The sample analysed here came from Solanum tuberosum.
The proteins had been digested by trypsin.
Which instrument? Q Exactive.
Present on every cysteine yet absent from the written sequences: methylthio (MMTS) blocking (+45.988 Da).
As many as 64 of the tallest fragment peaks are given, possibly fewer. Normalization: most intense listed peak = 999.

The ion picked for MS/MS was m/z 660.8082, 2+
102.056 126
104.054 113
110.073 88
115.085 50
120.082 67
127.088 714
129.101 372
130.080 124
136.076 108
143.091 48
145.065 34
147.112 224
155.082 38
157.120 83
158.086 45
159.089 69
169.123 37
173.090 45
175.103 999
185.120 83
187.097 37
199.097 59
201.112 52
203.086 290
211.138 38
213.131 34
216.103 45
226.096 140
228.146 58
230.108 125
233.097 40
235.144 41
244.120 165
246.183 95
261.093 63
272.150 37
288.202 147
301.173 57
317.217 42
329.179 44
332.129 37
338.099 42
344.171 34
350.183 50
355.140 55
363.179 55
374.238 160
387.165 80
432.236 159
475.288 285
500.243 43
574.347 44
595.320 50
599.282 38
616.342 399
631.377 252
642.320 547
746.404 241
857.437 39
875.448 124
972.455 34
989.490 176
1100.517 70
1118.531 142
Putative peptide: AMENEDGVTGAVK
Conf.: 0.99
PTMs: none
Monoisotopic mass: 1319.6027 Da
Error: -0.7 ppm
Share of listed intensity explained: 35%
Cleavages seen: 11 of 12
Neutral mass: 1319.602 Da
Interpreted peaks: 102.06 is imm. E, 104.05 is imm. M, 129.10 is y1-H2O, 147.11 is y1, 203.09 is b2, 246.18 is y2, 317.22 is y3, 329.18 is VTGA internal, 332.13 is b3, 374.24 is y4, 475.29 is y5, 574.35 is y6, 631.38 is y7, 746.40 is y8, 857.44 is y9-H2O, 875.45 is y9, 972.46 is y10-NH3, 989.49 is y10, 1100.52 is y11-H2O, 1118.53 is y11